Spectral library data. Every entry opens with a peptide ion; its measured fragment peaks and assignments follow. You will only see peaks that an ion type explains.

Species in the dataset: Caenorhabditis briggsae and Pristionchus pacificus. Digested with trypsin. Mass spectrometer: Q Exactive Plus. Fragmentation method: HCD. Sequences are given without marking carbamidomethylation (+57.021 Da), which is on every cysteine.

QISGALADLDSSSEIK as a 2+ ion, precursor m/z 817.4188
[
808.413, 100% [parent-H2O++]
214.155, 96% [a2+]
1392.687, 89% [y14+]
1064.511, 79% [y10+]
440.214, 57% [b5-NH3+]
993.475, 51% [y9+]
1177.596, 44% [y11+]
242.150, 40% [b2+]
369.176, 39% [b4-NH3+]
878.447, 24% [y8+]
765.365, 19% [y7+]
1305.653, 19% [y13+]
650.336, 18% [y6+]
553.299, 17% [b6-NH3+]
329.181, 16% [b3+]
457.240, 14% [b5+]
224.139, 12% [b2-H2O+]
147.113, 11% [y1+]
1248.632, 10% [y12+]
129.066, 9% [GA internal]
260.197, 9% [y2+]
311.171, 9% [b3-H2O+]
439.230, 8% [b5-H2O+]
225.124, 7% [b2-NH3+]
216.098, 7% [SGA internal]
563.300, 6% [y5+]
552.317, 6% [b6-H2O+]
476.270, 6% [y4+]
738.377, 6% [b8-H2O+]
312.157, 5% [b3-NH3+]
1356.634, 5% [b14-H2O+]
129.103, 5% [y1-H2O+]
624.339, 5% [b7-NH3+]
570.323, 4% [b6+]
368.193, 4% [b4-H2O+]
641.365, 4% [b7+]
429.245, 3% [a5+]
1374.678, 3% [y14-H2O+]
130.086, 3% [y1-NH3+]
1046.509, 3% [y10-H2O+]
389.240, 3% [y3+]
386.203, 3% [b4+]
696.850, 3% [y14++]
]
Assignment confidence: almost certain

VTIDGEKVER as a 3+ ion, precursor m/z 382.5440
[
187.144, 100% [TI-CO internal]
416.712, 97% [y7++]
86.097, 84% [imm L/I]
832.417, 76% [y7+]
473.254, 57% [y8++]
523.778, 48% [y9++]
173.129, 48% [a2+]
201.124, 26% [b2+]
359.198, 23% [y6++]
84.082, 21% [imm K-NH3]
175.119, 19% [y1+]
215.139, 19% [TI internal]
717.388, 11% [y6+]
408.200, 10% [y7-NH3++]
197.129, 10% [TI-H2O internal]
403.231, 9% [y3+]
464.248, 8% [y8-H2O++]
531.327, 7% [y4+]
407.705, 7% [y7-H2O++]
514.773, 7% [y9-H2O++]
84.045, 5% [imm E-H2O]
102.056, 5% [imm E]
304.162, 4% [y2+]
183.113, 4% [b2-H2O+]
815.393, 4% [y7-NH3+]
]
Assignment confidence: almost certain

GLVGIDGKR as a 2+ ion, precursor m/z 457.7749
[
72.082, 100% [imm V]
645.368, 98% [y6+]
372.722, 78% [y7++]
143.118, 76% [a2+]
171.113, 65% [b2+]
86.097, 52% [imm L/I]
744.438, 37% [y7+]
323.188, 24% [y6++]
475.263, 23% [y4+]
360.236, 21% [y3+]
588.349, 13% [y5+]
175.119, 13% [y1+]
270.181, 13% [b3+]
327.203, 9% [b4+]
84.081, 8% [imm K-NH3]
129.102, 7% [VG-CO internal]
294.676, 5% [y5++]
429.264, 4% [y8++]
157.097, 4% [VG internal]
185.165, 3% [LV-CO internal]
299.210, 2% [a4+]
628.347, 2% [y6-NH3+]
213.160, 2% [LV internal]
242.187, 2% [a3+]
]
Assignment confidence: almost certain